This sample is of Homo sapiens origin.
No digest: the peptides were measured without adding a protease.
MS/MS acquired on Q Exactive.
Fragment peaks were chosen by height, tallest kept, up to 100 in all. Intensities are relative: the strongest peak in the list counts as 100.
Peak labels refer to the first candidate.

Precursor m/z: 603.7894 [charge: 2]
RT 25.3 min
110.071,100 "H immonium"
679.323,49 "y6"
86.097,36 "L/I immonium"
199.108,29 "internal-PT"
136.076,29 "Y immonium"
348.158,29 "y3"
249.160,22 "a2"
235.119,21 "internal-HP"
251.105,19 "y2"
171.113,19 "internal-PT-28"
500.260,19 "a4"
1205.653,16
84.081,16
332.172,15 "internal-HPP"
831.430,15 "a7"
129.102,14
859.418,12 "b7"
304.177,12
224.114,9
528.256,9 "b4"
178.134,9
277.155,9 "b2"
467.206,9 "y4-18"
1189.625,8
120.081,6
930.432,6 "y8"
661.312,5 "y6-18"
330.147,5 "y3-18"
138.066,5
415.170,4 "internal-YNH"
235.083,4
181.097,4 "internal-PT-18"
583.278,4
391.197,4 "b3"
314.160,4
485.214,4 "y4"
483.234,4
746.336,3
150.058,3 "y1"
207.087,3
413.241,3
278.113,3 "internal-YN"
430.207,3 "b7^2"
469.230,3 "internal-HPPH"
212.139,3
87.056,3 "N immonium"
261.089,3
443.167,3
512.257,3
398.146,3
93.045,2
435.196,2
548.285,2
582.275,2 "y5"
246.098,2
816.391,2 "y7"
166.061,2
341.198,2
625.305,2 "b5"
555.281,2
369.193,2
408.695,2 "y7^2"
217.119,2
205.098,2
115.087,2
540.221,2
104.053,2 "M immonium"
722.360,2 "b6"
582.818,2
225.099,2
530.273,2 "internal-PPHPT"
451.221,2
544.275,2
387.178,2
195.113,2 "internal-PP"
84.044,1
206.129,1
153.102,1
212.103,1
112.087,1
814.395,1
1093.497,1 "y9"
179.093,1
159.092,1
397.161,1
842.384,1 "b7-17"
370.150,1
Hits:
1. IYNHPPHPTM | 0.99
Modifications: none
Elemental formula: C55H79N15O14S
Monoisotopic mass: 1205.5652 Da
Error: -0.8 ppm
Share of listed intensity explained: 74%
From protein: CCR4-NOT transcription complex subunit 1 (CNOT1, A5YKK6)
Location: 855-864